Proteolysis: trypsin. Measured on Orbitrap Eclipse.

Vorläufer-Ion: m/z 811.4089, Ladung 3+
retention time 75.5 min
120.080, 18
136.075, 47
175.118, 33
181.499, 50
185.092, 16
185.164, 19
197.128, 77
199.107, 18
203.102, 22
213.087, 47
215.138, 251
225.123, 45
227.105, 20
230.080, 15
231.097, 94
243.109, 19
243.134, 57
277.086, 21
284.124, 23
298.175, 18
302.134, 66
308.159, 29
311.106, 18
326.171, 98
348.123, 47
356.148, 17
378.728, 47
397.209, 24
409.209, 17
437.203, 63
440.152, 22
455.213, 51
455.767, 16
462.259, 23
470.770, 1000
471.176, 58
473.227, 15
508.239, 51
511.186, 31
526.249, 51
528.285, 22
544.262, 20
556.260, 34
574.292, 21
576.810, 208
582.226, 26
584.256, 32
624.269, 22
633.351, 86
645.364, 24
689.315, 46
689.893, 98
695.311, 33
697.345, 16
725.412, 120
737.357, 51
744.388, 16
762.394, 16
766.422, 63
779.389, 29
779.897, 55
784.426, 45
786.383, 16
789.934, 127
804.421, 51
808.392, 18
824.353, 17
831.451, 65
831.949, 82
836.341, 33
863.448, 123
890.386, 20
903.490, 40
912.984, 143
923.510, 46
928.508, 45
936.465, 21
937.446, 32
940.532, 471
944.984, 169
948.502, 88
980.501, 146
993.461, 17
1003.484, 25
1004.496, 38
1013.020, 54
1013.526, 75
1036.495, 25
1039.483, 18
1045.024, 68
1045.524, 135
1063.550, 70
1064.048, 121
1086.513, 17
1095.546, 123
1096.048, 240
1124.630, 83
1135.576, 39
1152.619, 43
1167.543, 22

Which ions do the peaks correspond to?
| m/z | ion |
|---|---|
| 470.77 | y8 2+ |
| 940.53 | y8 |
| 215.14 | a2 |
| 1096.05 | y19 2+ M+1 |
| 576.81 | y10 2+ |
| 944.98 | y16 2+ |
| 980.50 | y17 2+ |
| 912.98 | y16-CH4SO 2+ |
| 1045.52 | y18 2+ M+1 |
| 789.93 | y14 2+ |
| 1095.55 | y19 2+ |
| 863.45 | y15 2+ |
| 1064.05 | y19-CH4SO 2+ M+1 |
| 725.41 | y13 2+ |
| 326.17 | b3-H2O |
| 689.89 | y12 2+ |
| 231.10 | int TE |
| 948.50 | y17-CH4SO 2+ |
| 633.35 | y11 2+ |
| 831.95 | y15-CH4SO 2+ M+1 |
| 1013.53 | y18-CH4SO 2+ M+1 |
| 1063.55 | y19-CH4SO 2+ |
| 1045.02 | y18 2+ |
| 302.13 | int TEA |
| 831.45 | y15-CH4SO 2+ |
| 243.13 | b2 |
| 1013.02 | y18-CH4SO 2+ |
| 455.21 | b4-H2O |
| 526.25 | b5-H2O |
| 378.73 | y6 2+ |
| 348.12 | int M(ox)EA |
| 213.09 | int PD |
| 136.08 | immonium Y |
| 689.32 | b6-H2O |
| 923.51 | y8-NH3 |
| 225.12 | b2-H2O |
| 1152.62 | y10 |
| 1135.58 | y10-NH3 |
| 175.12 | y1 |
| 511.19 | int EAYM(ox) |
| 462.26 | y8-NH3 2+ |
| 284.12 | int TEA-H2O |
| 528.29 | y9 2+ |
| 203.10 | int TE-CO |
| 440.15 | int YM(ox)E |
| 277.09 | int M(ox)E |
| 936.47 | y16-NH3 2+ |
| 544.26 | b5 |
| 199.11 | int PT |
| 311.11 | int YM(ox) |
| 185.09 | int PS |
| 473.23 | b4 |

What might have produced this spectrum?
ELTEAYM(ox)EALIPDPSPTNIRR (0.99)

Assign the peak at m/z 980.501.
Assignment for m/z 980.501: y17 2+, i.e. the last 17 residues (AYMEALIPDPSPTNIRR), charge 2+.

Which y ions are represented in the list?
y1, y6, y8, y9, y10, y11, y12, y13, y14, y15, y16, y17, y18 and y19.

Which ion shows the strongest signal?
m/z 470.770 corresponds to y8 2+, i.e. the last 8 residues (PSPTNIRR), charge 2+.

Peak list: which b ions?
b2, b4 and b5.